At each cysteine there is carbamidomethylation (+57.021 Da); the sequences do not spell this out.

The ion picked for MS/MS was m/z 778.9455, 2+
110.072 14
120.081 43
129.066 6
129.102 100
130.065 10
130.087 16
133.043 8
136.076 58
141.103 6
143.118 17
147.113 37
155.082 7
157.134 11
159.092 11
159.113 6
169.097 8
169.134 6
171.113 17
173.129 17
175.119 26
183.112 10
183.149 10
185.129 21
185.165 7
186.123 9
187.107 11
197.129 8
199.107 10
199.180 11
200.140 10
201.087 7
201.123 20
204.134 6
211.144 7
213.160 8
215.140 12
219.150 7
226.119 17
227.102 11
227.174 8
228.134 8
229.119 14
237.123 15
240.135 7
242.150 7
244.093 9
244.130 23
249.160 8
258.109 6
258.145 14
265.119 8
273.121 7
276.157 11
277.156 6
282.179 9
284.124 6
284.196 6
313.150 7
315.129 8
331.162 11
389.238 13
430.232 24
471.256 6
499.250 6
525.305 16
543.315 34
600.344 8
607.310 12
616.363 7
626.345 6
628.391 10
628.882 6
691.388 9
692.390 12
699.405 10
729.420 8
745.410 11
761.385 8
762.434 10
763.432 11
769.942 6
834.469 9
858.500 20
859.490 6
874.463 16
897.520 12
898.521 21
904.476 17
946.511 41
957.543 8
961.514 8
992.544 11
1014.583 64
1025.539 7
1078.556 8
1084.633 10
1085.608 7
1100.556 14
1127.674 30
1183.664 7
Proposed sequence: VSDKIGVIENLLEK
How sure: very high
Not ruled out: none in contention
Chemical formula: C69H121N17O23
Monoisotopic mass: 1555.8821 Da
Mass error: -3.6 ppm
Explained intensity: 36%
Bond coverage: 12 of 13
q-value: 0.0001
Observed mass: 1555.876 Da
Stretches of unproven order: N10-L11
Annotation: 129.102 is y1-H2O, 130.087 is y1-NH3, 147.113 is y1, 159.113 is a2, 169.097 is b2-H2O, 187.107 is b2, 258.145 is y2-H2O, 276.157 is y2, 284.124 is b3-H2O, 313.150 is int SDK-H2O, 331.162 is int SDK, 389.238 is y3, 430.232 is b4, 525.305 is b5-H2O, 543.315 is b5, 600.344 is b6, 616.363 is y5, 628.391 is y11(2+), 699.405 is b7, 729.420 is y13(2+), 745.410 is y6, 769.942 is p-H2O(2+), 858.500 is y7, 957.543 is y8, 1014.583 is y9, 1127.674 is y10

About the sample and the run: Protein cleavage by trypsin.